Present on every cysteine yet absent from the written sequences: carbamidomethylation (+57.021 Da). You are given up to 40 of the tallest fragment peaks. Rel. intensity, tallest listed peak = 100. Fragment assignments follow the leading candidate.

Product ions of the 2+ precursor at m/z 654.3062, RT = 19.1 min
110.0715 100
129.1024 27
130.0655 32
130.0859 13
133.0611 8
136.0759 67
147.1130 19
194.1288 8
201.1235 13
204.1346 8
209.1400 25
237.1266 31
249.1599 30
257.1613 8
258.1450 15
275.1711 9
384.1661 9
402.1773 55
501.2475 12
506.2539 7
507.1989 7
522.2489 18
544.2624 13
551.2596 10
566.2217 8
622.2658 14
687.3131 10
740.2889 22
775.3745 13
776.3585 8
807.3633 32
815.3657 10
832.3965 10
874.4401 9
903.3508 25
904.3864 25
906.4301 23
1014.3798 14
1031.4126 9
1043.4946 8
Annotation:
| m/z | ion |
|---|---|
| 147.1130 | y1 |
| 275.1711 | y2 |
| 807.3633 | y6 |
| 906.4301 | y7 |
| 1043.4946 | y8 |
| 522.2489 | y8²⁺ |
| 402.1773 | b3 |
| 501.2475 | b4 |
| 687.3131 | b6 |
| 815.3657 | b7 |
| 129.1024 | y1-H2O |
| 130.0859 | y1-NH3 |
| 257.1613 | y2-H2O |
| 258.1450 | y2-NH3 |
| 384.1661 | b3-H2O |
| 237.1266 | a2 |
| 110.0715 | imm H |
| 136.0759 | imm Y |
Interpretation: TYHVGEQW[Dioxidation]QK - 90%
Elemental formula: C58H82N16O19
Theoretical neutral mass: 1306.5942 Da
Precursor mass error: +2.8 ppm
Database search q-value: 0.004
Protein: Fibronectin (FN1, P02751)
Species: Homo sapiens
Neutral mass: 1306.598 Da
Order not shown by the fragments: T1-Y2, G5-E6

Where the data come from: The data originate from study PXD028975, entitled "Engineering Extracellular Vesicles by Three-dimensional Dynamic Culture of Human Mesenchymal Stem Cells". Sample source (organism): Homo sapiens. Recorded for this sample: strain: primary bone marrow mesenchymal stem cells; material: extracellular vesicles from conditioned medium; treatment: 3D dynamic aggregate culture; medium: alpha-MEM with 10% EV-depleted fetal bovine serum; extract: PEG precipitation, S-trap digest, high pH reversed-phase fractionation. Protease for the digest: trypsin. Run on Q Exactive HF.